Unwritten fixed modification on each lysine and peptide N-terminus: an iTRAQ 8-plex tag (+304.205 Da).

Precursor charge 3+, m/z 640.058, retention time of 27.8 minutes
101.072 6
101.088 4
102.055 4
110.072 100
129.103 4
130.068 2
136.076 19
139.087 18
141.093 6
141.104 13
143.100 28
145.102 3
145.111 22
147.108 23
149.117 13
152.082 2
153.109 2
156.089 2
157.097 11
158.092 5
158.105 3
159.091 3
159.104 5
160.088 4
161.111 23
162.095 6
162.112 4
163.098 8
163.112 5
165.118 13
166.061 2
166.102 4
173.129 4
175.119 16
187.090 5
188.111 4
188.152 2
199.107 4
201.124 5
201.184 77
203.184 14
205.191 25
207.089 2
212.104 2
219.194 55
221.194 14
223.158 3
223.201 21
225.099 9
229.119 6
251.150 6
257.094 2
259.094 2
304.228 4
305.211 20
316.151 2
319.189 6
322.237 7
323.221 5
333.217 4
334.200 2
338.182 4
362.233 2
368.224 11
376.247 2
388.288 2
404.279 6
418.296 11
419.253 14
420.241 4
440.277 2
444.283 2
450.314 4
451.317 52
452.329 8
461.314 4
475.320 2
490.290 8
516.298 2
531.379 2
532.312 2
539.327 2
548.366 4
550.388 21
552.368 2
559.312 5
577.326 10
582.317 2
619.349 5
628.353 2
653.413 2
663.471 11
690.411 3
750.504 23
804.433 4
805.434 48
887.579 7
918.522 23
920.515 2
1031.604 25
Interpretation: NASIDILHSIVK (0.99)
Molecular formula: C72[13C]14H148N22[15N]2O24; Calculated monoisotopic mass: 1917.1509 Da; Intensity explained: 37%; Backbone bonds with an ion: 11 of 11; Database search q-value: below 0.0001; Neutral mass: 1917.152 Da; Order not shown by the fragments: none
Peaks accounted for: [(451.32, "y1"), (550.39, "y2"), (663.47, "y3"), (750.50, "y4"), (444.28, "y5²⁺"), (419.25, "b1"), (490.29, "b2"), (577.33, "b3"), (690.41, "b4"), (805.43, "b5"), (918.52, "b6"), (1031.60, "b7"), (628.35, "b9²⁺"), (548.37, "y7-H2O²⁺"), (559.31, "b3-H2O"), (619.35, "b9-H2O²⁺"), (316.15, "int SID"), (338.18, "int LHS"), (110.07, "immonium H"), (305.21, "intact tag")]

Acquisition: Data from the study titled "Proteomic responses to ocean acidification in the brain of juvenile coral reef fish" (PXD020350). The sample originates from Acanthochromis polyacanthus. Sample conditions: material: whole brain; time: juvenile, 5 weeks old; extract: protein, tryptic peptides, SCX fractionated; mixed channels: control and elevated CO2 (short-term, long-term, inter-generational) for sensitive and tolerant parental phenotypes. Proteolysis: trypsin. Measured on Q Exactive HF.